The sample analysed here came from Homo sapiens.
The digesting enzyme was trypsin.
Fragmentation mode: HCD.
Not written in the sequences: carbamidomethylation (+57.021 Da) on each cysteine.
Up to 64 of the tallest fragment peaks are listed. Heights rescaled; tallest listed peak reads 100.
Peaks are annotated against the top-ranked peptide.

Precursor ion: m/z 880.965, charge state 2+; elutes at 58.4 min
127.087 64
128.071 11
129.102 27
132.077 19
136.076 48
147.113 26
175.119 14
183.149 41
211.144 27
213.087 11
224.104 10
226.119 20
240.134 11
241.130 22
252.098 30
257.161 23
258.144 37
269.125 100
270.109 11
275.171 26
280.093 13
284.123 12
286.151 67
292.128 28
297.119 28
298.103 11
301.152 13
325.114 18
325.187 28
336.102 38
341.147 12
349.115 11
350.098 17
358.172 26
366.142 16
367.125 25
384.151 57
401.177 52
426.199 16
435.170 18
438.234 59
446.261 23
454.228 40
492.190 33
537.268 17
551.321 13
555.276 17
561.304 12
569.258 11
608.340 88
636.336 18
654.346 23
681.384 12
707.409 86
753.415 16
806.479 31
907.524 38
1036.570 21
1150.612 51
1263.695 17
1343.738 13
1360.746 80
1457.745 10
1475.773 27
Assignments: 147.113 -> y1; 275.171 -> y2; 438.234 -> y3; 551.321 -> y4; 608.340 -> y5; 707.409 -> y6; 806.479 -> y7; 907.524 -> y8; 1036.570 -> y9; 1150.612 -> y10; 1263.695 -> y11; 1360.746 -> y12; 1475.773 -> y13; 286.151 -> b2; 401.177 -> b3; 129.102 -> y1-H2O; 257.161 -> y2-H2O; 258.144 -> y2-NH3; 269.125 -> b2-NH3; 384.151 -> b3-NH3; 183.149 -> int PL-CO; 211.144 -> int PL; 213.087 -> int DP; 292.128 -> int YQ; 325.187 -> int PLN; 454.228 -> int PLNE; 555.276 -> int PLNET; 654.346 -> int PLNETV; 136.076 -> immonium Y
ID: [Carbamyl]-NKDPLNETVVGLYQK
Estimated confidence: 0.99
Calculated mass: 1759.9105 Da; Share of listed intensity explained: 65%; Observed mass: 1759.915 Da